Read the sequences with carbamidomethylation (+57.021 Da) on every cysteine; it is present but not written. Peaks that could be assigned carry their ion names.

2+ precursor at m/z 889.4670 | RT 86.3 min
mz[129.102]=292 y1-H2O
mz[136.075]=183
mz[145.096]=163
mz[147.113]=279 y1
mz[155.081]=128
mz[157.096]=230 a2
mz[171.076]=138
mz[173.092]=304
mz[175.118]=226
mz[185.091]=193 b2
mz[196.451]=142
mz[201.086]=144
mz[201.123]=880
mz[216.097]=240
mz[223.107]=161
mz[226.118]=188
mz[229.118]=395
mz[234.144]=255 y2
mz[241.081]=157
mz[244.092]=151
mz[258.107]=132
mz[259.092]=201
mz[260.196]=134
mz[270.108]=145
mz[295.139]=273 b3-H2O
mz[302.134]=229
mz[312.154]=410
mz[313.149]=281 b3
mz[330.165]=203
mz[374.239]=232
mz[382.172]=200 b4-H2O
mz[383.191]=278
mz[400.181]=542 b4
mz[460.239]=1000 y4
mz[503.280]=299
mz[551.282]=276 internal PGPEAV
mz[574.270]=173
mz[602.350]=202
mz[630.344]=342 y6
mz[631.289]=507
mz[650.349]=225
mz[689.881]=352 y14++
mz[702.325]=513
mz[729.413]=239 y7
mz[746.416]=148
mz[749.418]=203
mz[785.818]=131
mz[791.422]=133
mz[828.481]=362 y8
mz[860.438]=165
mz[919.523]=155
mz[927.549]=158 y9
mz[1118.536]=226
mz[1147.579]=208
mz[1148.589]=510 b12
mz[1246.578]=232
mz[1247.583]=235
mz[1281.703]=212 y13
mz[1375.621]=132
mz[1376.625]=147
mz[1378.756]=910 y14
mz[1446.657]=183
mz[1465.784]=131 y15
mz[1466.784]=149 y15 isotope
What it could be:
1. SPQSPGPEAVVVGLPESK (99%)
Modifications: none | Elemental formula: C78H128N20O27 | Precursor mass error: -3.6 ppm | Intensity explained: 42% | Bonds covered: 11 of 17 | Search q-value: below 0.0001 | Organism: Sparus aurata | Precursor neutral mass: 1776.919 Da
Further peaks fit a co-eluting peptide: DITAEEEQEEVENLK, 2+, precursor 888.41. Ions: b2 229.118, y2 260.196, b3 330.165, y3 374.239, y4 503.280, y5 602.350, y7 860.438, y10 1246.578, y11 1375.621, y12 1446.657

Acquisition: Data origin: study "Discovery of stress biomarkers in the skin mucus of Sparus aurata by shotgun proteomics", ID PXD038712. Taxon: Sparus aurata. Conditions of this sample: material: skin mucus; treatment: repeated net-handling. The peptides result from digestion with trypsin. The instrument was Q Exactive.